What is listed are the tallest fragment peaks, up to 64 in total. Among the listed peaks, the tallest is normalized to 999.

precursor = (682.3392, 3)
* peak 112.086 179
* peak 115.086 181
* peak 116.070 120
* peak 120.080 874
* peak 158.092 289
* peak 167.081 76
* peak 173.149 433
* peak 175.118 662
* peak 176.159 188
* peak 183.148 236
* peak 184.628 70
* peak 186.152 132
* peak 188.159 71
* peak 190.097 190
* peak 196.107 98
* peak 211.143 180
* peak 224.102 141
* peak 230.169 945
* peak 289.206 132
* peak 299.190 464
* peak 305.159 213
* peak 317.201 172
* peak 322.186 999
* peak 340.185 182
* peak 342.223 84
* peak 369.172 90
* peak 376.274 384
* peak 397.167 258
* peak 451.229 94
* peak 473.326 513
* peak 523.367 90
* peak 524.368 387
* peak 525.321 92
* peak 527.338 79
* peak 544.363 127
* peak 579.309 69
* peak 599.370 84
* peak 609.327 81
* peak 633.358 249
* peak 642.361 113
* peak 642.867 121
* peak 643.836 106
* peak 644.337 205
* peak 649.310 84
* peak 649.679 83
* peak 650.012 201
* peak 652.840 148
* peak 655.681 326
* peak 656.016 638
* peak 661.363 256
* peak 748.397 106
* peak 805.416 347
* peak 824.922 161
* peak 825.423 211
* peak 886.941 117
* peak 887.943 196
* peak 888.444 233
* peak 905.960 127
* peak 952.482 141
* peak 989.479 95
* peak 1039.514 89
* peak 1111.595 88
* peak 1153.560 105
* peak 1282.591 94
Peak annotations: 175.118 is y1, 322.186 is y2, 451.229 is y3, 661.363 is y5, 748.397 is y6, 805.416 is y7, 952.482 is y8, 1039.514 is y9, 1153.560 is y10, 1282.591 is y11, 824.922 is y14^2+, 397.167 is b1, 649.310 is b9^2+, 158.092 is y1-NH3, 305.159 is y2-NH3, 644.337 is y5-NH3, 643.836 is b10-H3PO4^2+, 369.172 is a1, 579.309 is a3, 649.679 is precursor-H3PO4^3+, 340.185 is internal-PLE, 112.086 is R-NH3 immonium, 120.080 is F immonium, 230.169 is whole tag, 825.423 is y14^2+ isotope
Likeliest peptide: (tmt)-S(ph)PLRENSFGSPLEFR
Reliability: very high
Modified residues: a TMT 6/10/11-plex tag on the N-terminus and phosphorylation on S1 | Molecular formula: C85[13C]4H139N23[15N]O29P | Monoisotopic mass: 2043.9982 Da | Precursor error: -1.2 ppm | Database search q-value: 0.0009 | Neutral mass: 2043.996 Da | Order not fixed by the main ion series: P2-R4, P11-L12

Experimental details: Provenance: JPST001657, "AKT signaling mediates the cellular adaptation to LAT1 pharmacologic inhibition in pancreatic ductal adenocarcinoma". Sample species: Homo sapiens. The digest was prepared with trypsin. Acquired on Q Exactive.